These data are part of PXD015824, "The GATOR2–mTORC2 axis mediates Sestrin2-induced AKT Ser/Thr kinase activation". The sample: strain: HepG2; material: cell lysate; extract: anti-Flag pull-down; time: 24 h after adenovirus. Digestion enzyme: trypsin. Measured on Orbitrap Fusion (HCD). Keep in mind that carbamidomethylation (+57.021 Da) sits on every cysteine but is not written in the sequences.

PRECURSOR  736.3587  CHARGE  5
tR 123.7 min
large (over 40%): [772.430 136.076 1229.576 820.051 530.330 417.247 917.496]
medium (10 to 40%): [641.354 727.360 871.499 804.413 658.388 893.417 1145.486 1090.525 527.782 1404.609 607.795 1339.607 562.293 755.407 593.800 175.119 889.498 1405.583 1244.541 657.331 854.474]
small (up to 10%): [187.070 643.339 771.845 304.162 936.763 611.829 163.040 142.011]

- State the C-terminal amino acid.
  Residue: arginine (R).

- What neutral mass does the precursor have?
  Take the m/z, subtract 1.00728, multiply what remains by 5, and you get 3676.757 Da.

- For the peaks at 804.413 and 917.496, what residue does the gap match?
  The gap is 113.083, which matches leucine or isoleucine (L/I), residue mass 113.084.

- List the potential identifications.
  RAIWNYIHCVFGIRYDDYDYGEVNQLLER (0.99)

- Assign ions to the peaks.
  {"y6": 772.43, "imm Y": 136.08, "b19^2+": 1229.58, "b19^3+": 820.05, "y4": 530.33, "y3": 417.25, "b7": 917.50, "b5": 641.35, "b17^3+": 727.36, "y7": 871.50, "b6": 804.41, "y5": 658.39, "b21^3+": 893.42, "b17^2+": 1090.53, "b8^2+": 527.78, "b9^2+": 607.80, "b21^2+": 1339.61, "y6-NH3": 755.41, "y1": 175.12, "a7": 889.50, "b10^2+": 657.33, "y7-NH3": 854.47, "int. GE": 187.07, "y2": 304.16}

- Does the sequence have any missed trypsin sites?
  Yes, 2: after R1 and R14.

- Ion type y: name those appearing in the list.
  y1, y2, y3, y4, y5, y6 and y7.

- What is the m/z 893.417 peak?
  The peak at m/z 893.417 is b21^3+: the first 21 residues (RAIWNYIHCVFGIRYDDYDYG), charge 3+.